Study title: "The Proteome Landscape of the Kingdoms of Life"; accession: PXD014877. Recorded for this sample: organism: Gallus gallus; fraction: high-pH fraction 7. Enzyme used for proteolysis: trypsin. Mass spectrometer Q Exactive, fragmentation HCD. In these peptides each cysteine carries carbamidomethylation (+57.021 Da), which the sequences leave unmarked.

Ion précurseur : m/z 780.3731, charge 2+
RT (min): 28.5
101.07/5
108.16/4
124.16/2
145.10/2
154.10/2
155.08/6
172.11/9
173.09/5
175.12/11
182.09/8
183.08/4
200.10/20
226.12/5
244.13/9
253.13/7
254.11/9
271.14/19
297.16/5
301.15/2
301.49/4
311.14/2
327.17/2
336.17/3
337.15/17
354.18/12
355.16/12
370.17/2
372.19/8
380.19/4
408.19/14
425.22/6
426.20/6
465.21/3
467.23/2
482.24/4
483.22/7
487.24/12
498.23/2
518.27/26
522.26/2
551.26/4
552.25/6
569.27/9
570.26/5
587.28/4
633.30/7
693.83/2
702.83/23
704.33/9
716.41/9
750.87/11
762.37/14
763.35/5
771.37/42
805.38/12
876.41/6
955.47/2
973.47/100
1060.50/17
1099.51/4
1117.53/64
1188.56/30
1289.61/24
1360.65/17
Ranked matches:
  QAATAGSPATAN(deam)GSAQR, very high, 98%
Formula: C61H102N22O26
Calculated mass: 1558.7336 Da
Error: -1.2 ppm
Share of listed intensity explained: 78%
Cleavages seen: 12 of 16
From protein: SHC-transforming protein 1 (SHC1, A0A1D5NYP8)
Residues: 475-491
Fragment ions:
101.07/5 "a1"
108.16/4 "unassigned"
124.16/2 "unassigned"
145.10/2 "int(AT-CO)"
154.10/2 "unassigned"
155.08/6 "int(AT-H2O)"
172.11/9 "a2"
173.09/5 "int(AT)"
175.12/11 "y1"
182.09/8 "b2-H2O"
183.08/4 "b2-NH3"
200.10/20 "b2"
226.12/5 "int(AAT-H2O)"
244.13/9 "int(AAT)"
253.13/7 "b3-H2O"
254.11/9 "b3-NH3"
271.14/19 "b3"
297.16/5 "unassigned"
301.15/2 "unassigned"
301.49/4 "unassigned"
311.14/2 "unassigned"
327.17/2 "unassigned"
336.17/3 "unassigned"
337.15/17 "unassigned"
354.18/12 "b4-H2O"
355.16/12 "b4-NH3"
370.17/2 "unassigned"
372.19/8 "b4"
380.19/4 "unassigned"
408.19/14 "unassigned"
425.22/6 "b5-H2O"
426.20/6 "unassigned"
465.21/3 "unassigned"
467.23/2 "unassigned"
482.24/4 "b6-H2O"
483.22/7 "b6-NH3"
487.24/12 "y10²⁺"
498.23/2 "unassigned"
518.27/26 "y5"
522.26/2 "unassigned"
551.26/4 "unassigned"
552.25/6 "unassigned"
569.27/9 "b7-H2O"
570.26/5 "b7-NH3"
587.28/4 "b7"
633.30/7 "y6"
693.83/2 "unassigned"
702.83/23 "unassigned"
704.33/9 "y7"
716.41/9 "unassigned"
750.87/11 "unassigned"
762.37/14 "unassigned"
763.35/5 "unassigned"
771.37/42 "precursor-H2O²⁺"
805.38/12 "y8"
876.41/6 "unassigned"
955.47/2 "y10-H2O"
973.47/100 "y10"
1060.50/17 "y11"
1099.51/4 "b13"
1117.53/64 "y12"
1188.56/30 "y13"
1289.61/24 "y14"
1360.65/17 "y15"